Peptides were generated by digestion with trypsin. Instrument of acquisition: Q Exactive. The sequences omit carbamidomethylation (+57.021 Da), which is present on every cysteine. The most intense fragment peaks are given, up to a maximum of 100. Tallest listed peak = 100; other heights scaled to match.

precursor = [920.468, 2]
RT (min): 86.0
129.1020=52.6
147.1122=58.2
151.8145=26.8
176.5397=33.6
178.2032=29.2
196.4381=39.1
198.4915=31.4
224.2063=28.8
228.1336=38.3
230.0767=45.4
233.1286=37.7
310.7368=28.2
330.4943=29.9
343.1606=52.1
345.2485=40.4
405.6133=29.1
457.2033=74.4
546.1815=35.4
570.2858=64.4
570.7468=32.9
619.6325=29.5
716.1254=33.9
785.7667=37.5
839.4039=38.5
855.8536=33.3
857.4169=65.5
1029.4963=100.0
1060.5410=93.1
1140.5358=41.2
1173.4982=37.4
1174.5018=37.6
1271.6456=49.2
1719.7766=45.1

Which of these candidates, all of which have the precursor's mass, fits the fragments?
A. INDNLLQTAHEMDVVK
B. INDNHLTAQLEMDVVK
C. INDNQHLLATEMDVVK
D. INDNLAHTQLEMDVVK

A fits best. How many b and y ions does each candidate match? 8 for A, 5 for B, 5 for C and 6 for D.

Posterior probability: 0.99
Annotation: y1-H2O 129.1020, y1 147.1122, b2 228.1336, b3 343.1606, y3 345.2485, b4 457.2033, b5 570.2858, y7-H2O 839.4039, y7 857.4169, y9 1029.4963, y10-NH3 1140.5358